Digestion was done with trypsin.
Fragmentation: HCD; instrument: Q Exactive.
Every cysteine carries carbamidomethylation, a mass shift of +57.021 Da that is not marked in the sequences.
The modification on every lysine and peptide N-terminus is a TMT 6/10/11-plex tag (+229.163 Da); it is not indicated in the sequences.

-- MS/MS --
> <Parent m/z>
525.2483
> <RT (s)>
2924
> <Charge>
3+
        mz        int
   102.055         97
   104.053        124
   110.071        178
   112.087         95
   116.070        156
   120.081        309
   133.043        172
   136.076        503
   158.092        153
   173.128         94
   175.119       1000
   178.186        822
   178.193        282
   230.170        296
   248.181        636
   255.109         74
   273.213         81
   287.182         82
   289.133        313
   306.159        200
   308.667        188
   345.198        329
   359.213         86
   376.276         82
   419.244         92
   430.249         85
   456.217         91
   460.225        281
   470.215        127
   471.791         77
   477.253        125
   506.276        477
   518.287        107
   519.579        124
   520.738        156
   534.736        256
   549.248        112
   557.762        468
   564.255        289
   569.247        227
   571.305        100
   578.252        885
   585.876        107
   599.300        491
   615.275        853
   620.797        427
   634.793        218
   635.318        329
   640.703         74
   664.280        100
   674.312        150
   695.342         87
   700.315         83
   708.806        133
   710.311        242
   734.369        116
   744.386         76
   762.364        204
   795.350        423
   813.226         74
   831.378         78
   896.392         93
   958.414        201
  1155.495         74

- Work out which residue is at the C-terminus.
  Arginine, i.e. R.

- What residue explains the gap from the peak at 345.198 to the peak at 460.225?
  The step is 115.027; aspartate (D) has residue mass 115.027 and matches it.

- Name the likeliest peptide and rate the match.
  DDRYCESIMR
ID confidence: 0.99

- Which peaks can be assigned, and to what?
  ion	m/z
y1+	175.119
b7++	578.252
y9++	615.275
imm Y	136.076
b3-NH3+	599.300
y4+	506.276
y8++	557.762
y6+	795.350
b1+	345.198
y5+	635.318
y2-NH3+	289.133
cleaved tag	230.170
b2+	460.225
b6++	534.736
b7-H2O++	569.247
b8++	634.793
b4-NH3+	762.364
y7+	958.414
y2+	306.159
b3++	308.667
imm C(cam)	133.043
y1-NH3+	158.092
b5++	470.215
imm M	104.053
y8-NH3++	549.248
imm E	102.055
imm R-NH3	112.087
y3+	419.244
b9++	700.315
b7+	1155.495